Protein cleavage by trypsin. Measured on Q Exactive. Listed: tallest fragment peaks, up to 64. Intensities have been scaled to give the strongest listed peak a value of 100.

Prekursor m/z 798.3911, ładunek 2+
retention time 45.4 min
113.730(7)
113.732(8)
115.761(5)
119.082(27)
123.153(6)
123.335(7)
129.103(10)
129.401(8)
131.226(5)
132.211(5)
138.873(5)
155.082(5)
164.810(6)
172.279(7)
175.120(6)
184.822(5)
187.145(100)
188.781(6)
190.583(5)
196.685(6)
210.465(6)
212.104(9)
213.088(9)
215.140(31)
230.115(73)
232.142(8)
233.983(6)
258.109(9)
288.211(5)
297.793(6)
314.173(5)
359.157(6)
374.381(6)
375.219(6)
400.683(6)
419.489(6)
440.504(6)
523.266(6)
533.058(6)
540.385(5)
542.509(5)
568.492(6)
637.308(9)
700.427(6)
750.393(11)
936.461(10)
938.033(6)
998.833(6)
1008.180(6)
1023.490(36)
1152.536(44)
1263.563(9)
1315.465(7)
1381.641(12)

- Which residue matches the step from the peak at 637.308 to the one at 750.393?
  The difference is 113.085, which corresponds to leucine or isoleucine (L/I), residue mass 113.084.

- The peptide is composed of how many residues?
  A total of 14 residues.

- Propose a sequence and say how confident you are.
    TITQESGELNYQGR, 0.99

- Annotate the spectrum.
  175.120 is y1, 187.145 is a2, 212.104 is TQ-H2O internal, 215.140 is b2, 230.115 is TQ internal, 232.142 is y2, 258.109 is QE internal, 359.157 is TQE internal, 523.266 is y4, 637.308 is y5, 750.393 is y6, 936.461 is y8, 1023.490 is y9, 1152.536 is y10, 1263.563 is y11-NH3, 1381.641 is y12